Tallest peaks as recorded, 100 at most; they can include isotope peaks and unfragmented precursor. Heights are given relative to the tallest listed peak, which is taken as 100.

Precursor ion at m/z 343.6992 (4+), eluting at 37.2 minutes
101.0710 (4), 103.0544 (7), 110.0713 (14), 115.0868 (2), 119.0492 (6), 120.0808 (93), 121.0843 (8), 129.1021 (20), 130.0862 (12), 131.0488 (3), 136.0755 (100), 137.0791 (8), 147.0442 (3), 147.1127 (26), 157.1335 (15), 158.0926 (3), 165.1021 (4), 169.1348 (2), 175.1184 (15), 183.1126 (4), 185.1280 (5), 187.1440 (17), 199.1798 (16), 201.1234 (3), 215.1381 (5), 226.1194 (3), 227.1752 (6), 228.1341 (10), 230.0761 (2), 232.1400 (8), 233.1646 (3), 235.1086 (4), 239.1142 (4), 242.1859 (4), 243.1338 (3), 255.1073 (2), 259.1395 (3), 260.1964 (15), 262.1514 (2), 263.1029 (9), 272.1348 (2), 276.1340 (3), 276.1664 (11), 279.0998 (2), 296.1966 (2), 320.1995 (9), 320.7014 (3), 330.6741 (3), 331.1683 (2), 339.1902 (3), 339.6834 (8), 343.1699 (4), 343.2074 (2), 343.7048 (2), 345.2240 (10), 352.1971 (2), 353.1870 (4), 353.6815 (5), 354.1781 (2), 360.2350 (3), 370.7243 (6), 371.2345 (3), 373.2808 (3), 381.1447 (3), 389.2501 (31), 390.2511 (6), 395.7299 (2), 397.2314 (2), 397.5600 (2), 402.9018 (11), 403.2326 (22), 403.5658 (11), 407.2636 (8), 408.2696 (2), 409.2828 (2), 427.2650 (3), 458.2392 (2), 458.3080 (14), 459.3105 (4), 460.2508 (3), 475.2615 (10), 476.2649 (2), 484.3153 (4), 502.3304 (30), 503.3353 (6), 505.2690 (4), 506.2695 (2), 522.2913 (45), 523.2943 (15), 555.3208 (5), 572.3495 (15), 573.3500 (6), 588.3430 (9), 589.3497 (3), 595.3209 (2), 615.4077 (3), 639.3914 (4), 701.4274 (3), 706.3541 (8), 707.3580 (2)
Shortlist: {"FQDKLTHILTR": "99%"}
Modified residues: none | Elemental formula: C62H102N18O17 | Monoisotopic mass: 1370.7670 Da | Precursor mass error: +0.5 ppm | Explained intensity: 29% | From protein: Acetolactate synthase (ilvB, A0ABU7IVJ8) | Position in protein: 55-65 | Stretches of unproven order: F1-Q2, D3-K4
Peak assignments: 175.1184: y1 | 276.1664: y2 | 389.2501: y3 | 502.3304: y4 | 639.3914: y5 | 320.1995: y5²⁺ | 370.7243: y6²⁺ | 427.2650: y7²⁺ | 276.1340: b2 | 158.0926: y1-NH3 | 259.1395: y2-NH3 | 352.1971: int LTH | 101.0710: immonium Q | 110.0713: immonium H | 120.0808: immonium F | 121.0843: immonium F+i | 320.7014: y5²⁺+i | 390.2511: y3+i | 503.3353: y4+i

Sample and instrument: Species: Maribacter sp. MAR_2009_72. Sample conditions: strain: MAR_2009_72 (DSM 29384); material: cells; medium: HaHa_100V with 0.3 g/L casamino acids; treatment: galactose; dose: 2 g/L; time: harvest at OD600 0.25. Digestion protease: trypsin. Spectra from Q Exactive HF, fragmentation method HCD.